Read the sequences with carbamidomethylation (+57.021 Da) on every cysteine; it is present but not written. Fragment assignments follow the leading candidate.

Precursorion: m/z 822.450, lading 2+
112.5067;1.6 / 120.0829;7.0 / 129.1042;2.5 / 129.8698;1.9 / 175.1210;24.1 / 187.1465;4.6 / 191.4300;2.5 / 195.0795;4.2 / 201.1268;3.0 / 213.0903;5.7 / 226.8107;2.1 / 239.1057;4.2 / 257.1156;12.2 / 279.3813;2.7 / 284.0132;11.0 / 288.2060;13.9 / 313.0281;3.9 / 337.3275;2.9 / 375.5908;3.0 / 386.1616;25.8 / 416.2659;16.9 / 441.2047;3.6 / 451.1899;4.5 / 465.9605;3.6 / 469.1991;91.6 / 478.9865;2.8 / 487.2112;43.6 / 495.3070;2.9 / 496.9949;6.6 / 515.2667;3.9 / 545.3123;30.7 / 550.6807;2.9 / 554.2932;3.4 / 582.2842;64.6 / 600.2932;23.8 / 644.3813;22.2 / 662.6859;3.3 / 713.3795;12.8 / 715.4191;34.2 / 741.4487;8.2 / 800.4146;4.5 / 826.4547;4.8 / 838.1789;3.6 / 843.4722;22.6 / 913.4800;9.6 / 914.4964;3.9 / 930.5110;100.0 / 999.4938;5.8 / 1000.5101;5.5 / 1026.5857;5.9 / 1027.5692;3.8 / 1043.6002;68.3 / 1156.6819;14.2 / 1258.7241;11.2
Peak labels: y8 930.51 | y9 1043.60 | y6 715.42 | y4 545.31 | y1 175.12 | y7 843.47 | y5 644.38 | y3 416.27 | y10 1156.68 | y2 288.21 | y8-17 913.48 | y7-17 826.45 | internal LS 201.13
First choice: VSAETLLSQAVEQLR [90%]
Share of listed intensity explained: 46%; Protein: Pleckstrin homology domain-containing family O member 2 (PLEKHO2, Q8TD55); Protein positions: 438-452; Residues whose order the peaks leave open: V1-T5

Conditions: This one is from Homo sapiens. Fragmentation technique: HCD.